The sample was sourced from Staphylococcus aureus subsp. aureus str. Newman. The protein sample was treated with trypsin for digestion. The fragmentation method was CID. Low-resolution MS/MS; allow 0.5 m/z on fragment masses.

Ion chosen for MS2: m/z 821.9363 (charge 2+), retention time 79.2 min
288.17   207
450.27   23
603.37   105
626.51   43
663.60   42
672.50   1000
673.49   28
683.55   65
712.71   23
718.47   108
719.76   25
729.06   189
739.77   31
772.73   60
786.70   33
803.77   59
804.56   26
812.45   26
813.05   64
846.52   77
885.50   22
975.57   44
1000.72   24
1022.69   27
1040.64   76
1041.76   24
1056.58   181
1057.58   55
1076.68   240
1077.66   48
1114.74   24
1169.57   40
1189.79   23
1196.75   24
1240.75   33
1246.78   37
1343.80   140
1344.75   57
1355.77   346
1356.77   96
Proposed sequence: VSLPGITEKDAEDIR
Probability correct: 99%
Alternatives: none in contention
Elemental formula: C70H119N19O26
Calculated monoisotopic mass: 1641.8574 Da
Error: +0.4 ppm
Intensity explained: 79%
Backbone bonds with an ion: 12 of 14
Protein match: Pyruvate kinase (pyk, Q99TG5)
Protein positions: 165-179
Organism: Staphylococcus aureus
Measured neutral mass: 1641.858 Da
Order not shown by the fragments: A11-E12, I14-R15
Interpreted peaks:
- 672.50: y12^2
- 1355.77: b13
- 1076.68: y9
- 288.17: y2
- 729.06: y13^2
- 1343.80: y12
- 718.47: y6
- 603.37: y5
- 1356.77: b13+i
- 846.52: y7
- 1040.64: b10
- 813.05: p-18^2
- 772.73: y14^2
- 1344.75: y12+i
- 1077.66: y9+i
- 975.57: y8
- 1246.78: y11
- 1240.75: b12
- 1022.69: b10-18
- 1041.76: b10+i
- 1189.79: y10